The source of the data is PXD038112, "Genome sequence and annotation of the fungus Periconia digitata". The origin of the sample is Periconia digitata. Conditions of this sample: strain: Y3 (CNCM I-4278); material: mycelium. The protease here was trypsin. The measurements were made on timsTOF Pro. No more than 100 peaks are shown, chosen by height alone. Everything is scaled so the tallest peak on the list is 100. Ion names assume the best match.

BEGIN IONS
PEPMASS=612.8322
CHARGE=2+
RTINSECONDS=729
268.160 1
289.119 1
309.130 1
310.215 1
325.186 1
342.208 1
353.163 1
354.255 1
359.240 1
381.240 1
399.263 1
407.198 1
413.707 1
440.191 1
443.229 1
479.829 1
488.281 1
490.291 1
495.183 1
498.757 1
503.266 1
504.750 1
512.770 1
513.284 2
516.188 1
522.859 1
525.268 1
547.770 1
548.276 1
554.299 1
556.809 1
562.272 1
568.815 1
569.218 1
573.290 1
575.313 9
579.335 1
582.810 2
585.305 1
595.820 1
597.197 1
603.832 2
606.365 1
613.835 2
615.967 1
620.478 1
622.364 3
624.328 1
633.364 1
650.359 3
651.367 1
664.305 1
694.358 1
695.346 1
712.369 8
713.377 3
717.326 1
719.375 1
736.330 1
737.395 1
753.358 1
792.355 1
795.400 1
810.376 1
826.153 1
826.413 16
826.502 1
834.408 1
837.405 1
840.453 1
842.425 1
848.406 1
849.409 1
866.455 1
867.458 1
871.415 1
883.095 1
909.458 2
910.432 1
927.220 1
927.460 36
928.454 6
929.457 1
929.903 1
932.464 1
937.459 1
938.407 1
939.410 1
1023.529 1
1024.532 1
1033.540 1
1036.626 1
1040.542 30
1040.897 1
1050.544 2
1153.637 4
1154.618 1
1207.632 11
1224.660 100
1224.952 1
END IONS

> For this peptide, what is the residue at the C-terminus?
Arginine (R).

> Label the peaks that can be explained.
359.240 [y3 +ALR], 488.281 [y4 +E], 575.313 [y5 +S], 712.369 [y6 +H], 826.413 [y7 +N], 413.707 [y7^2], 927.460 [y8 +T], 1040.542 [y9 +I], 1153.637 [y10 +L], 399.263 [b4], 650.359 [b6 +NH], 737.395 [b7 +S], 937.459 [b9 +EA], 1050.544 [b10 +L], 342.208 [y3-17], 694.358 [y6-18], 695.346 [y6-17], 909.458 [y8-18], 910.432 [y8-17], 1023.529 [y9-17], 719.375 [b7-18], 622.364 [a6], 603.832 [precursor-18^2], 1224.660 [precursor], 651.367 [b6 isotope], 713.377 [y6 isotope], 1024.532 [y9-17 isotope]

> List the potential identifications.
ALITNHSEALR (99%)

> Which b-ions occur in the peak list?
b4, b6, b7, b9 and b10.

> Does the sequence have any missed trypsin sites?
There are none.

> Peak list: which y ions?
y3, y4, y5, y6, y7, y8, y9 and y10.

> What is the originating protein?
Cullin-1 (PDIGIT_LOCUS340, A0A9W4XP14), residues 284 to 294.